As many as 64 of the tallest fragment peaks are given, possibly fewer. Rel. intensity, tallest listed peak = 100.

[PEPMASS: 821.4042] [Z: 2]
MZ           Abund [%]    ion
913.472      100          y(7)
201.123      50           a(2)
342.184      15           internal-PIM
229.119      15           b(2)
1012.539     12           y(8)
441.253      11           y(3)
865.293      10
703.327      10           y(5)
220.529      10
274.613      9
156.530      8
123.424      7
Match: DIDGTQVPIMMFFK
Confidence in the match: 90%
Next best: none found
PTMs: none
Elemental formula: C75H116N16O21S2
Bond coverage: 5 of 13
Neutral mass: 1640.794 Da

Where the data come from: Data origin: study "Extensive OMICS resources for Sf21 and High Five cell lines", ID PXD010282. The study covers Spodoptera frugiperda and Trichoplusia ni. Sample conditions: strain: High Five; material: cells; extract: tryptic peptides, high pH reversed-phase prefractionated; method: MaxQuant Andromeda peak list, HCD FTMS. Digestion: trypsin. These are deconvoluted peaks, so an ion of higher charge, the precursor included, can appear at its 1+ m/z.